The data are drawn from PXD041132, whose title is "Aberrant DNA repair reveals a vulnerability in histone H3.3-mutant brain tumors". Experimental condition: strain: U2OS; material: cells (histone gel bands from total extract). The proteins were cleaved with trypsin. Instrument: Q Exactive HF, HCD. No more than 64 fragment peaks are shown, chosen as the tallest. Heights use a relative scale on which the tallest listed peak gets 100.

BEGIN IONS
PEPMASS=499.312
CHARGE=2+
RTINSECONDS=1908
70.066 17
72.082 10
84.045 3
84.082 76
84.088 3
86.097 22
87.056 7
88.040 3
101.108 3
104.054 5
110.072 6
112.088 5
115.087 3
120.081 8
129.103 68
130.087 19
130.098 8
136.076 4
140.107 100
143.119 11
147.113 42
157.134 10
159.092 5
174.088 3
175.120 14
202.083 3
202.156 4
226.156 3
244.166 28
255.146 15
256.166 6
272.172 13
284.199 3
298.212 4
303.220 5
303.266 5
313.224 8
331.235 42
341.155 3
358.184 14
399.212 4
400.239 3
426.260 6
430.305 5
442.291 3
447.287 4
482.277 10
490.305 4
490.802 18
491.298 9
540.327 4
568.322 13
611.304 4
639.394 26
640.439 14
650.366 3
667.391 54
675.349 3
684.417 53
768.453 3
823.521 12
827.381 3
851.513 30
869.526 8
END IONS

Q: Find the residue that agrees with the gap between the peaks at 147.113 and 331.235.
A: The peaks are 184.122 apart, matching lysine (K) with propionylation with residue mass 184.121.

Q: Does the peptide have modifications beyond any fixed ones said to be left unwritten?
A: Affirmative: propionylation on K7.

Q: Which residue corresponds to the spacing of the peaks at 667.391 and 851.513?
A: The two peaks differ by 184.122; this matches lysine (K) with propionylation, residue mass 184.121.

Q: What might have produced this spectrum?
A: {"NSRPLVK(+56.03)K": "probable, 90%"}

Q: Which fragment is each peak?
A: 147.113 (y1); 331.235 (y2); 430.305 (y3); 640.439 (y5); 442.291 (y7^2); 202.083 (b2); 358.184 (b3); 568.322 (b5); 667.391 (b6); 851.513 (b7); 426.260 (b7^2); 129.103 (y1-18); 130.087 (y1-17); 313.224 (y2-18); 341.155 (b3-17); 650.366 (b6-17); 87.056 (a1); 174.088 (a2); 540.327 (a5); 639.394 (a6); 823.521 (a7); 490.305 (precursor-18^2); 490.802 (precursor-17^2); 70.066 (immonium P); 72.082 (immonium V); 84.082 (immonium K-17); 86.097 (immonium L/I); 101.108 (immonium K); 112.088 (immonium R-17)

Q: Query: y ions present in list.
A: y1, y2, y3, y5 and y7.

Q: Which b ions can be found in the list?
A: b2, b3, b5, b6 and b7.

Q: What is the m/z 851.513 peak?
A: At m/z 851.513: b7, corresponding to the first 7 residues (NSRPLVK), charge 1+.

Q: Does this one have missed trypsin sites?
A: Missed sites: 0.